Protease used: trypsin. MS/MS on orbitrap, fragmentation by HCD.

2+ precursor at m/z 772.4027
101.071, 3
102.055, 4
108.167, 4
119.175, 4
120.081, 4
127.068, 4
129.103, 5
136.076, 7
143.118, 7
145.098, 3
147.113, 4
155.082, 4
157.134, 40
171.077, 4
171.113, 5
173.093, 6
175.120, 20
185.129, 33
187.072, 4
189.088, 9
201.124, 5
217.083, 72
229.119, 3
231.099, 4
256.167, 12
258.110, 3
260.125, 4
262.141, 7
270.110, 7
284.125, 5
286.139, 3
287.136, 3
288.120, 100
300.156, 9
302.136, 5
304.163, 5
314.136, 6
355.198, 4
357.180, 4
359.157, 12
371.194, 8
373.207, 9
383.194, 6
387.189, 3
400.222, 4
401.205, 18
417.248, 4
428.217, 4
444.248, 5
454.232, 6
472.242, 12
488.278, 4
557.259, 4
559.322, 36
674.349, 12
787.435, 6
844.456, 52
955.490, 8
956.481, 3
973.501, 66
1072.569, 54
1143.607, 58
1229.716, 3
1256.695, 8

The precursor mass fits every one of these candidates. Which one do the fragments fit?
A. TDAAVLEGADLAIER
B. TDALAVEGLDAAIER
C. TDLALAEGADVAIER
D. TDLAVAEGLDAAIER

Choice B, TDALAVEGLDAAIER. A count of matched b and y ions gives 11 for A, 15 for B, 7 for C and 12 for D.

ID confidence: 99%
Peak labels: 102.055 = E immonium | 143.118 = internal-AV-CO | 157.134 = internal-AL-CO | 171.113 = internal-AV | 175.120 = y1 | 185.129 = internal-AL | 187.072 = internal-DA | 189.088 = a2 | 201.124 = internal-VE-CO | 217.083 = b2 | 229.119 = internal-VE | 256.167 = internal-ALA | 258.110 = internal-DAA | 260.125 = a3 | 270.110 = b3-H2O | 286.139 = internal-VEG | 287.136 = y2-NH3 | 288.120 = b3 | 300.156 = internal-DAL | 304.163 = y2 | 357.180 = internal-AVEG | 371.194 = internal-DALA | 373.207 = a4 | 383.194 = b4-H2O | 400.222 = y3-NH3 | 401.205 = b4 | 417.248 = y3 | 444.248 = a5 | 454.232 = b5-H2O | 472.242 = b5 | 559.322 = y5 | 674.349 = y6 | 787.435 = y7 | 844.456 = y8 | 955.490 = y9-H2O | 956.481 = y9-NH3 | 973.501 = y9 | 1072.569 = y10 | 1143.607 = y11 | 1256.695 = y12